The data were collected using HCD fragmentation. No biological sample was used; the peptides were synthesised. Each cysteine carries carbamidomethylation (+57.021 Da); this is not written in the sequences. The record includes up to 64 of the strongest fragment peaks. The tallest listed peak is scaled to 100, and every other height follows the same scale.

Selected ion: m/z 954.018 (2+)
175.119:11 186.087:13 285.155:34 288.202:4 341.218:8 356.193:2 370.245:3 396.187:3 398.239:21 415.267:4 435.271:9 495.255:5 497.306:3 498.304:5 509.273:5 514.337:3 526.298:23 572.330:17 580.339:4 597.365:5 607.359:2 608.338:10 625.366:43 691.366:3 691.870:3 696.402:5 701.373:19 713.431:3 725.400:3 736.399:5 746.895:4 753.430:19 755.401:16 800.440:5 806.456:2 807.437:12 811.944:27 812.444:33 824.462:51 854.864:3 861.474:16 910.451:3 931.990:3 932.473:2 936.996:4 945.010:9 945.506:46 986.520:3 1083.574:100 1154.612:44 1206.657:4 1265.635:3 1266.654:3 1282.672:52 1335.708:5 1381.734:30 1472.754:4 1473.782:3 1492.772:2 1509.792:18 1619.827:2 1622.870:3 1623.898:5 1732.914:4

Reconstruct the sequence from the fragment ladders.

The 2+ precursor at m/z 954.018 corresponds to a neutral mass of 1906.021 Da.

The y-ion series, read from the C-terminus, with a start of 19.018 (water plus a proton):
y1 175.119: +156.101 = R
y2 288.202: +113.083 = L/I
y3 435.271: +147.069 = F
y4 572.330: +137.059 = H
y5 701.373: +129.043 = E
y6 800.440: +99.067 = V
y7 986.520: +186.080 = W
y8 1083.574: +97.054 = P
y9 1154.612: +71.038 = A
y10 1282.672: +128.060 = Q
y11 1381.734: +99.062 = V
y12 1509.792: +128.058 = Q
y13 1622.870: +113.078 = L/I
The whole peptide (MH+) lies 284.16 above the last y ion, matching a mass that would fit Q + R

Stepping through the b ions from the N-terminus, beginning from a proton (1.007):
b2 186.087: +185.080 = a mass that would fit A + N, or G + Q
b3 285.155: +99.068 = V
b4 398.239: +113.084 = L/I
b5 526.298: +128.059 = Q
b6 625.366: +99.068 = V
b7 753.430: +128.064 = Q
b8 824.462: +71.032 = A
b ion 1206.657: +382.195 = an unread stretch
b ion 1335.708: +129.051 = E
b ion 1472.754: +137.046 = H
b ion 1619.827: +147.073 = F
b ion 1732.914: +113.087 = L/I
From the last b ion to the whole peptide (MH+ - H2O): 156.10 = R

Reading, N- to C-terminus: [185.080 Da]VLQVQAPWVEHFLR (unresolved stretches are given as masses). I and L are not distinguished.

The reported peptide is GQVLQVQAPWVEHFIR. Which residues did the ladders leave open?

The gap of 185.080 is GQ, calculated 185.080.
Whole peptide: calculated 1906.021 Da, measured 1906.021.

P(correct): 99%
Annotated peaks:
m/z 175.119: y1
m/z 186.087: b2
m/z 285.155: b3
m/z 288.202: y2
m/z 341.218: QVL internal
m/z 356.193: QVQ internal
m/z 370.245: a4
m/z 398.239: b4
m/z 435.271: y3
m/z 498.304: a5
m/z 509.273: b5-NH3
m/z 526.298: b5
m/z 572.330: y4
m/z 607.359: b6-H2O
m/z 608.338: b6-NH3
m/z 625.366: b6
m/z 691.366: y11^2+
m/z 691.870: y11^2+ M+1
m/z 701.373: y5
m/z 736.399: b7-NH3
m/z 746.895: y12-NH3^2+
m/z 753.430: b7
m/z 755.401: y12^2+
m/z 800.440: y6
m/z 806.456: b8-H2O
m/z 807.437: b8-NH3
m/z 811.944: y13^2+
m/z 812.444: y13^2+ M+1
m/z 824.462: b8
m/z 861.474: y14^2+
m/z 945.010: prec-H2O^2+
m/z 945.506: prec-NH3^2+
m/z 986.520: y7
m/z 1083.574: y8
m/z 1154.612: y9
m/z 1206.657: b11
m/z 1265.635: y10-NH3
m/z 1282.672: y10
m/z 1335.708: b12
m/z 1381.734: y11
m/z 1472.754: b13
m/z 1492.772: y12-NH3
m/z 1509.792: y12
m/z 1619.827: b14
m/z 1622.870: y13
m/z 1732.914: b15